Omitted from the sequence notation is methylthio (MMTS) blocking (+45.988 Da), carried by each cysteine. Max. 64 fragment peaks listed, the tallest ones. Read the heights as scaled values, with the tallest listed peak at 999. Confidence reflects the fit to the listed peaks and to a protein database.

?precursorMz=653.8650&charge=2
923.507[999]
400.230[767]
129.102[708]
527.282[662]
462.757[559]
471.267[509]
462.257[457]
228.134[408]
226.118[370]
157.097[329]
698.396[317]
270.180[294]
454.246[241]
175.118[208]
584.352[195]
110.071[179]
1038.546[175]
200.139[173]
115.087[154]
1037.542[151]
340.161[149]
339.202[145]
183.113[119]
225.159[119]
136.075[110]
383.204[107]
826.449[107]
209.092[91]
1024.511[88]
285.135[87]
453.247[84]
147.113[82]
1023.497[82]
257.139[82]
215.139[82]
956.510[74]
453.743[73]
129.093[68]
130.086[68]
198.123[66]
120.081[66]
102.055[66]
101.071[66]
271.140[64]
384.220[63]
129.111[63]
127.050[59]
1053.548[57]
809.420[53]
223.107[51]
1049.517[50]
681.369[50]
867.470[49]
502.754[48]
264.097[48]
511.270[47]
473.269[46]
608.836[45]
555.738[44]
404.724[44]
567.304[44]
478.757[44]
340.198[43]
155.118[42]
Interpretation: GVLNPQNLAPGAR
Estimated confidence: near certain
Other contenders: none
Formula: C56H95N19O17
Share of listed intensity explained: 66%
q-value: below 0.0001
Order not shown by the fragments: G1-V2, P10-A12
Annotated peaks: 101.071 (imm(Q)) | 129.102 (a2) | 157.097 (b2) | 175.118 (y1) | 198.123 (int(PQ-CO)) | 200.139 (int(LN-CO)) | 226.118 (int(PQ)) | 228.134 (int(LN)) | 270.180 (b3) | 339.202 (int(LAPG)) | 340.161 (int(NPQ)) | 383.204 (y4-NH3) | 384.220 (b4) | 400.230 (y4) | 453.247 (int(LNPQ)) | 453.743 (y9-NH3^2+) | 454.246 (y5-NH3) | 462.257 (y9^2+) | 471.267 (y5) | 567.304 (y11-NH3^2+) | 584.352 (y6) | 681.369 (y7-NH3) | 698.396 (y7) | 809.420 (y8-NH3) | 826.449 (y8) | 923.507 (y9) | 1037.542 (y10) | 1038.546 (y10 isotope)

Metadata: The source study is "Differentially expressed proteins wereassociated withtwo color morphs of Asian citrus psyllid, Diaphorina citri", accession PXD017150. The analysed material came from Diaphorina citri. Peptides were produced with trypsin as the protease. Instrument | Q Exactive.